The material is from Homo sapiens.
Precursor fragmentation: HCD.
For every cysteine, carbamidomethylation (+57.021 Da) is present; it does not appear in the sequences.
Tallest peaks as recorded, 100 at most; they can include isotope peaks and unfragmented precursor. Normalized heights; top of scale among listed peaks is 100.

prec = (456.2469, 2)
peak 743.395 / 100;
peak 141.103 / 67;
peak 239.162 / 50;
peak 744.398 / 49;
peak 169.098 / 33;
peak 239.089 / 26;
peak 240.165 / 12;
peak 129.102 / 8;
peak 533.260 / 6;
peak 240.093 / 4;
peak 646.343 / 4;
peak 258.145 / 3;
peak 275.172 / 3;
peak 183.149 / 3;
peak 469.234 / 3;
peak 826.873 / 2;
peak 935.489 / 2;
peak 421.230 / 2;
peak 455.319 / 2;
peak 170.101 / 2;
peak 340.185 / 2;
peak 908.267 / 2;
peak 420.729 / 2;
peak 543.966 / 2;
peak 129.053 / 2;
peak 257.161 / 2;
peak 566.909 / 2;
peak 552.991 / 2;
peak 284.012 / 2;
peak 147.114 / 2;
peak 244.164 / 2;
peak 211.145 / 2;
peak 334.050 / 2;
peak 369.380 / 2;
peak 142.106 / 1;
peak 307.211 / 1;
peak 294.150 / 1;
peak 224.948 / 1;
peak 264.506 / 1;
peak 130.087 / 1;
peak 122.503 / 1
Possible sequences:
  APPLEEQK - 0.99
Cleavages seen: 6 of 7 | Protein match: Sialic acid-binding Ig-like lectin 5 (SIGLEC5, O15389) | Measured neutral mass: 910.479 Da | Residues whose order the peaks leave open: none
Fragment ions:
y1 147.114
y2 275.172
y4 533.260
y5 646.343
y6 743.395
y7++ 420.729
b2 169.098
y1-H2O 129.102
y1-NH3 130.087
y2-H2O 257.161
y2-NH3 258.145
a2 141.103
int. PL-CO 183.149
int. PL 211.145
int. PLEE 469.234
a2 M+1 142.106
b2 M+1 170.101
y6 M+1 744.398